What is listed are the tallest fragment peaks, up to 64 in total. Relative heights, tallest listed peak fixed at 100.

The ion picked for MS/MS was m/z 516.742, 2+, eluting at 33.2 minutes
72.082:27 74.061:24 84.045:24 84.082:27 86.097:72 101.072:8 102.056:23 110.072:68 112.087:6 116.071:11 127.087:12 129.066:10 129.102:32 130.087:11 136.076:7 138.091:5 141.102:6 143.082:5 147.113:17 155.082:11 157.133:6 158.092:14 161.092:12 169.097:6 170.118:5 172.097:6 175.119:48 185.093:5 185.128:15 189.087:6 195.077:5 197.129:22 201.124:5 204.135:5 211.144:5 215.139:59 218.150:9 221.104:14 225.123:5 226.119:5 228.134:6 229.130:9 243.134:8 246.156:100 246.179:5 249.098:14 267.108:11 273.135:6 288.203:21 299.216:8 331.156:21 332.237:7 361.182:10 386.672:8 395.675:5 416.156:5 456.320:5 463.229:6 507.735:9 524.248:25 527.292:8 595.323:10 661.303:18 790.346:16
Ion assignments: {"84.045": "immonium E-18", "86.097": "immonium L/I", "102.056": "a1", "110.072": "immonium H", "112.087": "immonium R-17", "136.076": "immonium Y", "158.092": "y1-17", "175.119": "y1", "215.139": "a2", "225.123": "b2-18", "229.130": "y2-17", "243.134": "b2", "246.156": "y2", "249.098": "int. EH-18", "267.108": "int. EH", "331.156": "y5^2+", "361.182": "y3", "386.672": "y6-18^2+", "395.675": "y6^2+", "416.156": "int. HYD", "507.735": "parent-18^2+", "524.248": "y4", "661.303": "y5", "790.346": "y6"}
Sequence: EIEHYDAR, 0.99
Monoisotopic mass: 1031.4672 Da
Matched intensity: 58%
Backbone bonds with an ion: 6 of 7
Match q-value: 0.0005
Observed mass: 1031.469 Da

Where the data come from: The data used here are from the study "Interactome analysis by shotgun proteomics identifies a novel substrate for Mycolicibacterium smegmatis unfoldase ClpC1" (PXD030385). Sample origin: Mycolicibacterium smegmatis MC2 155. Recorded for this sample: strain: MC2155; treatment: anti-FLAG co-immunoprecipitation. Peptides were generated by digestion with trypsin. Instrument | Q Exactive.